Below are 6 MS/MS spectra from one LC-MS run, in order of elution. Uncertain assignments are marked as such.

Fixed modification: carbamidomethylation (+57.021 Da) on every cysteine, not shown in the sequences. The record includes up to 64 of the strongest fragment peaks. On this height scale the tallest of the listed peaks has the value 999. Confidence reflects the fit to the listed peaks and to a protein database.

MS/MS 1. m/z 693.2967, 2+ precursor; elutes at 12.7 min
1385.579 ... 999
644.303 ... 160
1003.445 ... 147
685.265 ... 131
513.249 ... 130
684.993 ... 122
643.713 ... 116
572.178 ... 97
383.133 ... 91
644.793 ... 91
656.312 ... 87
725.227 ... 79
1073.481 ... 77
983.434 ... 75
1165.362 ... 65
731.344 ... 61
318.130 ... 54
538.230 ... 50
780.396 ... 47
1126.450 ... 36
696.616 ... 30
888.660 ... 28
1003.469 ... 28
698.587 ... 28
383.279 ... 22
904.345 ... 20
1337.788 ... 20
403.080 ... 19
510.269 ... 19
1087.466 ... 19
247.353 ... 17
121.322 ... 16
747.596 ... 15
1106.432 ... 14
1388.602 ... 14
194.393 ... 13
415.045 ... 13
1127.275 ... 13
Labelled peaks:
y(6)	656.312
y(9) +PYS	1003.445
b(3) +SKS[Phospho]	383.133
b(10)-18	1106.432
parent-98^2+	644.303
parent	1385.579
Candidate peptides:
#1 SKS[Phospho]PYSGSSYSR 0.45
#2 S[Phospho]KSPYSGSSYSR 0.15
The doubt is over which residue is modified.

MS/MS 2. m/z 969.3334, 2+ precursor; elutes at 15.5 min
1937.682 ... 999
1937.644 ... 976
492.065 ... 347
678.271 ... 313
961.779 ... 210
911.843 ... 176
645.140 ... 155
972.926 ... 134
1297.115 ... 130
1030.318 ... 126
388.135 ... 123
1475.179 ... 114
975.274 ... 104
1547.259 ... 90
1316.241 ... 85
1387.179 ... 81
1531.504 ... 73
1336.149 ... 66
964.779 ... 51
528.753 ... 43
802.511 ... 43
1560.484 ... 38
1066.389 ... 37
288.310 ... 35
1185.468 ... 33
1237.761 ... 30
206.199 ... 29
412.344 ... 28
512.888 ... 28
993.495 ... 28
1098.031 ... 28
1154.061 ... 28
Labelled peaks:
y(6)	678.271
y(13)	1531.504
y(9)-17	1030.318
parent	1937.644
Candidate peptides:
#1 NEYPEEES[Phospho]SDGDEDSR 0.35
#2 NEYPEEESS[Phospho]DGDEDSR 0.25
The doubt is over which residue is modified.

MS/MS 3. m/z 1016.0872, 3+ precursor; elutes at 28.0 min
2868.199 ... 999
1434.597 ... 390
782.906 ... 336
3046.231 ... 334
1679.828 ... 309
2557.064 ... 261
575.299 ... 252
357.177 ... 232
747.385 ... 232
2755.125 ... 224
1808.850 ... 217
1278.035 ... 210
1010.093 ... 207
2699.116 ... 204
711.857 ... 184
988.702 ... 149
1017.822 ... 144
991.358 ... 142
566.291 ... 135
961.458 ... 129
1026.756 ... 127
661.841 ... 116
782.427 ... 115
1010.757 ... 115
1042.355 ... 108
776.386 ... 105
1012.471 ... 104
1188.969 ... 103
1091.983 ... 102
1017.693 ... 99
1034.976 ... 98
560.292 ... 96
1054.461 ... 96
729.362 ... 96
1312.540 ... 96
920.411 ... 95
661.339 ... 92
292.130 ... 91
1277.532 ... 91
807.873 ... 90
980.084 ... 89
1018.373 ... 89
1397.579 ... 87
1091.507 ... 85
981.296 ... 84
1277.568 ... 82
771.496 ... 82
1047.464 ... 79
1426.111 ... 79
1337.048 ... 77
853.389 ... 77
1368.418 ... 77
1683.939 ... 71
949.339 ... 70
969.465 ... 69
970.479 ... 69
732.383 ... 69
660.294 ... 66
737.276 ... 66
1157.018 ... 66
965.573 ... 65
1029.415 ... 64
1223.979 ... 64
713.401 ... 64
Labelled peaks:
y(2) +LC	292.130
b(4)	357.177
b(12)^2+	575.299
b(14)^2+ +TA	661.339
b(15)^2+ +T	711.857
b(16)^2+ +A	747.385
b(17)^2+ +A	782.906
b(18) +D	1679.828
b(19) +E	1808.850
b(20)^2+ +E	969.465
b(22)^2+ +ED	1091.507
b(24)^2+ +EY[Phospho]	1277.532
b(27) +SGG	2755.125
b(28) +L	2868.199
b(28)^2+	1434.597
y(22)-17^2+	1188.969
y(23)-18^2+	1223.979
y(25)-17^2+	1337.048
b(12)-18^2+	566.291
b(25)-17^2+	1312.540
b(28)-17^2+	1426.111
parent-18^3+	1010.093
b(14)^2+ 13C	661.841
b(24)^2+ 13C	1278.035
Candidate peptides:
#1 SPATPQAKPDGVTATAADEEEDEY[Phospho]SGGLC 0.90
Modified residues: phosphorylation on Y24
Error: -1.2 ppm
Cleavages seen: 13 of 28

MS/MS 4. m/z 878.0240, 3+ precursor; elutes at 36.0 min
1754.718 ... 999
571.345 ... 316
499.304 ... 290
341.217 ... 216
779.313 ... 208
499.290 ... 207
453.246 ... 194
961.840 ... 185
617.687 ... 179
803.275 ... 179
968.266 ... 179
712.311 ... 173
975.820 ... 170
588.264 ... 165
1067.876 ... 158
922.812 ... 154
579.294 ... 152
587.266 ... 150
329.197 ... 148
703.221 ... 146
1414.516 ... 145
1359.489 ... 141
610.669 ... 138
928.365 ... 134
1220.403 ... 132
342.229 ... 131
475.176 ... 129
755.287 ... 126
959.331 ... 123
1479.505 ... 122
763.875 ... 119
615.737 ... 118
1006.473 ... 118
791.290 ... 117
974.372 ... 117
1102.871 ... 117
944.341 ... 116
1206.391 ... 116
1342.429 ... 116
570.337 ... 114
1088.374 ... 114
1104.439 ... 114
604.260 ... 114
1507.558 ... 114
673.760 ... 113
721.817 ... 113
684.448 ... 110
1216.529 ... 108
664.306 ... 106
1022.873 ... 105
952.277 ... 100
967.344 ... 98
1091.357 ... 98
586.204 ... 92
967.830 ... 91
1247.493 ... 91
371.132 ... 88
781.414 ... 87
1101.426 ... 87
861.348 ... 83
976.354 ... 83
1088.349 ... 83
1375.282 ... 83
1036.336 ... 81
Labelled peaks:
y(3) +PGR	329.197
y(5) +AV	499.304
y(6) +A	570.337
y(11)^2+	579.294
b(5)	604.260
b(8) +S[Phospho]GM	959.331
b(9) +E	1088.374
b(8)-98	861.348
Candidate peptides:
#1 IMEETS[Phospho]GMEEEEEEESIAAVPGR 0.55
#2 IMEETSGMEEEEEEES[Phospho]IAAVPGR 0.20
#3 IMEET[Phospho]SGMEEEEEEESIAAVPGR 0.15
The doubt is over which residue is modified.

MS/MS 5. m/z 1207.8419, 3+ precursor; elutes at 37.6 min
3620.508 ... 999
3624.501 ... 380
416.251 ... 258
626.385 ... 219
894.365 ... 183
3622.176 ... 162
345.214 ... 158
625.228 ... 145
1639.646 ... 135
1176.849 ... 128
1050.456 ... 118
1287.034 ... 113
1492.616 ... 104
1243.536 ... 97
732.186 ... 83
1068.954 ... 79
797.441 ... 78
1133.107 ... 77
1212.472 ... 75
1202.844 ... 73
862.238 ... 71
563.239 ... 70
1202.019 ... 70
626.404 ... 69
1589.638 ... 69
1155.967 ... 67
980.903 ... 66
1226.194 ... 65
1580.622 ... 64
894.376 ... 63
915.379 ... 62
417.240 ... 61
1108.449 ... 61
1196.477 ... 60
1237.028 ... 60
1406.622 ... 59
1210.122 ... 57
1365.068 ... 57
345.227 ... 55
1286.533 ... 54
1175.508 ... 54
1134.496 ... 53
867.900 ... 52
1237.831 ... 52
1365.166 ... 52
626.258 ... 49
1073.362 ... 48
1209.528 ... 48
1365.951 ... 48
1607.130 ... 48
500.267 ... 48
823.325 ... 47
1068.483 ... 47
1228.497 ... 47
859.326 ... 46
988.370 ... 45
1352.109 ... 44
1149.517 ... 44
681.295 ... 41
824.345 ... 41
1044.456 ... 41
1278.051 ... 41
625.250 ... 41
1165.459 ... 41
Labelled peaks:
y(3) +PTK	345.214
y(4) +A	416.251
y(6) +PI	626.385
y(8) +GN	797.441
y(19)^2+	1108.449
y(22)^2+ +VQE	1286.533
b(5)	625.228
b(7) +PT	823.325
b(8) +A	894.365
b(10) +GV	1050.456
b(11) +V	1149.517
b(13) +QE	1406.622
y(21)-17^2+	1228.497
y(22)^2+ 13C	1287.034
Candidate peptides:
#1 YM[Oxidation]AENPTAGVVQEEEEDNLEY[Phospho]DSDGNPIAPTK 0.70
#2 YM[Oxidation]AENPTAGVVQEEEEDNLEYDS[Phospho]DGNPIAPTK 0.15
The doubt is over which residue is modified.

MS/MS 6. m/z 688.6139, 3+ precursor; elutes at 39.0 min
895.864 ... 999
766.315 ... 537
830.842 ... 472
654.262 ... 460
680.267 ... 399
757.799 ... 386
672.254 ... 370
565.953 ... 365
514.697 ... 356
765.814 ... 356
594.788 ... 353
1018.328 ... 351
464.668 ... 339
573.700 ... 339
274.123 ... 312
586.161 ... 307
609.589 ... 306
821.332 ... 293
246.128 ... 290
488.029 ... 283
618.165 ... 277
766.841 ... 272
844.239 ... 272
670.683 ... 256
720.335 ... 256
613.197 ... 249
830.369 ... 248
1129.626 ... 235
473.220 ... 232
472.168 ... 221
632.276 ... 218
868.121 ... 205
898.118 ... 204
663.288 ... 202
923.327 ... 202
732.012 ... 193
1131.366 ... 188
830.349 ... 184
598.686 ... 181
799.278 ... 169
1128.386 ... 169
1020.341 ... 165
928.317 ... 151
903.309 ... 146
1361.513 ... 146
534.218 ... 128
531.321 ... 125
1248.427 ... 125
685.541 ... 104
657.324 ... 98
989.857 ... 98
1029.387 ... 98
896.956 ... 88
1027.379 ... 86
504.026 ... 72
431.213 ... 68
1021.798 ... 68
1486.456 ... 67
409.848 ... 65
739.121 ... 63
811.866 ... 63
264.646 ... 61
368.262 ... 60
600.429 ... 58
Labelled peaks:
y(6)	903.309
y(7) +D	1018.328
y(8)^2+ +Q	573.700
y(12)^2+	765.814
y(13)^2+ +E	830.349
y(14)^2+ +M	895.864
b(2) +SW	274.123
y(8)-18	1128.386
y(10)-17^2+	672.254
y(13)-18^2+	821.332
a(2)	246.128
y(12)^2+ 13C	766.315
Candidate peptides:
#1 SWMEGLTLQDY[Phospho]SEHCK 0.90
Modified residues: phosphorylation on Y11
Error: +1.6 ppm
Cleavages seen: 6 of 15

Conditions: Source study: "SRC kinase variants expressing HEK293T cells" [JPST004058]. Biological source: Homo sapiens. Sample details: strain: HEK293T; material: cell lysate; extract: TiO2 phosphopeptide enrichment. Digestion: trypsin.